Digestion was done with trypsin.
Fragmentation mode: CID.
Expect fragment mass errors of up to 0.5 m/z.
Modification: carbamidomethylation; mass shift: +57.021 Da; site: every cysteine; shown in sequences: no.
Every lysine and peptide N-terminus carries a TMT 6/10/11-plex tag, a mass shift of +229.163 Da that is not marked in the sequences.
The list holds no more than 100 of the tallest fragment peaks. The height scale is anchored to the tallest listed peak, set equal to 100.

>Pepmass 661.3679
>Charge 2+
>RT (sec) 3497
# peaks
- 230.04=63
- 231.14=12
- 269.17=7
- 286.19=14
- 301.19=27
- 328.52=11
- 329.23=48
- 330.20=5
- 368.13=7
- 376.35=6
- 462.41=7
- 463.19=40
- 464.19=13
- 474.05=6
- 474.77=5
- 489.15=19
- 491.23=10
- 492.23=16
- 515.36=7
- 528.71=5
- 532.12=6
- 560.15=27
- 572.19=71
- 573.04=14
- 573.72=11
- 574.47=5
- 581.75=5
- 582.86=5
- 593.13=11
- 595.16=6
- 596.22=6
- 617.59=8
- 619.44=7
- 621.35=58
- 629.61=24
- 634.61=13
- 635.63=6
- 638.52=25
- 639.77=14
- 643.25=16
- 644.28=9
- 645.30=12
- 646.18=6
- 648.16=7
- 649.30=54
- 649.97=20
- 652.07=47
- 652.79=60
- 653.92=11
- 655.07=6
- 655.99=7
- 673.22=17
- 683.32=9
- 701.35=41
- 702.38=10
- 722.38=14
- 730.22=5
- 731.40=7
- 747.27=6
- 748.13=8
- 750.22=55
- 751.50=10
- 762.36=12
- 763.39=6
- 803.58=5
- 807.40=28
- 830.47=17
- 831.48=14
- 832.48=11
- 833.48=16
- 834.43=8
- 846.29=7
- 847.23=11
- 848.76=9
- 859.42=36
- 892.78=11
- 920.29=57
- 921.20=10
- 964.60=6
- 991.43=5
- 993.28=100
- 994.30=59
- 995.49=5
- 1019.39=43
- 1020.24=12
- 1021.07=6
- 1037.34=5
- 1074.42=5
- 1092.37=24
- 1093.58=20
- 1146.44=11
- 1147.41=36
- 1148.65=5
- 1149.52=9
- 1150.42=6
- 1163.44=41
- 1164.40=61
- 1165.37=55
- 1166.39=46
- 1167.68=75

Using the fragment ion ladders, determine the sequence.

Precursor at m/z 661.3679 and 2+, hence neutral mass 1320.721 Da.

Reading the y ions from the C-terminus, with water plus a proton (19.018) as the start:
y 515.36: +496.34 = a gap that this step does not resolve
y 572.19: +56.83 = G
y 701.35: +129.16 = E
y 830.47: +129.12 = E
y 993.28: +162.81 = Y
Gap between the last y ion and the whole peptide (MH+): 328.45 = V with the terminal +229.16

b ions: N-terminus first, starting mass one proton (1.007):
b1 329.23: +328.22 = V with the terminal +229.16
b2 492.23: +163.00 = Y
b3 621.35: +129.12 = E
b4 750.22: +128.87 = E
b5 807.40: +57.18 = G
b6 920.29: +112.89 = L/I
b7 1019.39: +99.10 = V
b8 1147.41: +128.02 = Q
Spacing between the final b ion and MH+ minus water: 156.31 = R

This spectrum was matched to VYEEGLVQR, which has a computed mass of 1320.724 Da. Caveat: nothing in these steps tells L from I.

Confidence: 0.99
Peak annotations: 515.36: y(4) | 572.19: y(5) | 701.35: y(6) | 830.47: y(7) | 993.28: y(8) | 329.23: b(1) | 492.23: b(2) | 621.35: b(3) | 750.22: b(4) | 807.40: b(5) | 920.29: b(6) | 1019.39: b(7) | 1147.41: b(8) | 683.32: y(6)-H2O | 474.05: b(2)-H2O | 301.19: a(1) | 593.13: a(3) | 991.43: a(7) | 652.07: precursor-H2O++ | 573.04: y(5) M+1 | 702.38: y(6) M+1 | 921.20: b(6) M+1 | 994.30: y(8) M+1 | 1020.24: b(7) M+1